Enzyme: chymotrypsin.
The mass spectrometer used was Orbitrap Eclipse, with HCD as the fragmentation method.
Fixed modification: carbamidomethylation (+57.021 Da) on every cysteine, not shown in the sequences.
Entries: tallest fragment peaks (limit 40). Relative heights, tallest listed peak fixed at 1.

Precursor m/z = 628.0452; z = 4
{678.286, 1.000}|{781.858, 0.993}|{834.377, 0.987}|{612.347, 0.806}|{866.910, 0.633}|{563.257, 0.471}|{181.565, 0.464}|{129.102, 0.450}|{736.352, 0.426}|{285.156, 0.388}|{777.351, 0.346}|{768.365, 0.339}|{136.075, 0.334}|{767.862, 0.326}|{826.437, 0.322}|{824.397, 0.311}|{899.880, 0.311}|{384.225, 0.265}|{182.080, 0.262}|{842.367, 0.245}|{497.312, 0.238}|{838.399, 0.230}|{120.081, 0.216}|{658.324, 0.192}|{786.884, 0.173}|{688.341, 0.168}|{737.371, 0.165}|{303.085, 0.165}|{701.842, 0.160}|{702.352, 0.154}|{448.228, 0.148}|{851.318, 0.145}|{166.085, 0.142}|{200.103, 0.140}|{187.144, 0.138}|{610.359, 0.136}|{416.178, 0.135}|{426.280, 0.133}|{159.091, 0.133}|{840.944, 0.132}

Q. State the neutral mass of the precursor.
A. It is 2508.152 Da, since (m/z − 1.00728) × 4 gives that value.

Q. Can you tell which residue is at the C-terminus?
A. Tryptophan, i.e. W.

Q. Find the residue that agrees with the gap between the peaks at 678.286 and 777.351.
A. The separation is 99.065, consistent with valine (V) at residue mass 99.068.

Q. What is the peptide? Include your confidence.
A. RIGVADVDMSRDSCIGVDDRSW
Confidence: 0.99

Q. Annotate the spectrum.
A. 159.091 Imm-W | 426.280 b4 | 448.228 y3 | 563.257 y4 | 612.347 b6 | 658.324 b12^2 | 678.286 y5 | 701.842 b13^2 | 777.351 y6 | 781.858 b14^2 | 826.437 b8 | 834.377 y7 | 838.399 b15^2 | 842.367 y14^2 | 866.910 b16^2 | 899.880 y15^2

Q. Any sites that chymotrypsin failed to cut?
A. It has none.

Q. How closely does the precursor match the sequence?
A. Theory gives m/z 628.0444; the error is then +1.2 ppm.